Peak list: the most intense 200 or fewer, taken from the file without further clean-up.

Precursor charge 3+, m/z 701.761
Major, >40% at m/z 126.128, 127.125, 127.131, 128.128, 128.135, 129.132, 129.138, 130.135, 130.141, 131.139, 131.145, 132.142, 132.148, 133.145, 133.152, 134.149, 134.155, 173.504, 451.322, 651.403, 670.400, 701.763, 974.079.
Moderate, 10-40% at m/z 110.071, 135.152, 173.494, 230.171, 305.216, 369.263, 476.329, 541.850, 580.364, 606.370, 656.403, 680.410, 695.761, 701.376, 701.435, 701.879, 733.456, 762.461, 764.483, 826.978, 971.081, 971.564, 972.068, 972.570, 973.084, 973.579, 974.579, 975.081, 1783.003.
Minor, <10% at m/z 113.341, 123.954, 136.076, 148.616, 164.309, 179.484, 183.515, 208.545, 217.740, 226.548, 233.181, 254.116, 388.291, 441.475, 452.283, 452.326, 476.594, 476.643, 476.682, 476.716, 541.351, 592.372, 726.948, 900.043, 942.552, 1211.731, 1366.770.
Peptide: (+304.21)-K(+304.21)LTMEQIAEK(+304.21)
How sure: 99%
PTMs: a TMTpro tag on the N-terminus, a TMTpro tag on K1 and a TMTpro tag on K10; Elemental formula: C75[13C]21H166N16[15N]6O26S; Calculated monoisotopic mass: 2102.2591 Da; Bond coverage: 8 of 9; Species: Mus musculus; Neutral mass: 2102.261 Da
Fragment matches: tag reporter = 126.128, tag reporter = 127.125, tag reporter = 127.131, tag reporter = 128.128, tag reporter = 128.135, tag reporter = 129.132, tag reporter = 129.138, tag reporter = 130.135, tag reporter = 130.141, tag reporter = 131.139, tag reporter = 131.145, tag reporter = 132.142, tag reporter = 132.148, tag reporter = 133.145, tag reporter = 133.152, tag reporter = 134.149, tag reporter = 134.155, tag reporter = 135.152, whole tag = 305.216, b1++ = 369.263, y1+ = 451.322, y1+ 13C = 452.326, b3++ = 476.329, b4++ = 541.850, y2+ = 580.364, b5++ = 606.370, y3+ = 651.403, b6++ = 670.400, p-H2O+++ = 695.761, p+++ = 701.763, b7++ = 726.948, b8++ = 762.461, y4+ = 764.483, b9++ = 826.978, b5+ = 1211.731, y9+ = 1366.770

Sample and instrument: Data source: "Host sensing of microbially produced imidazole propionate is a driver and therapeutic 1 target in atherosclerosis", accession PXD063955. The material is from Mus musculus. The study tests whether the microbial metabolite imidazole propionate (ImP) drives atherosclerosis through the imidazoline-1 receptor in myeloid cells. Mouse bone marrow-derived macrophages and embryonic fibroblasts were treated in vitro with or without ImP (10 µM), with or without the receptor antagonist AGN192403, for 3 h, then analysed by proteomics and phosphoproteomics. For digestion, trypsin was used. Fragmentation: HCD; instrument: Orbitrap Fusion.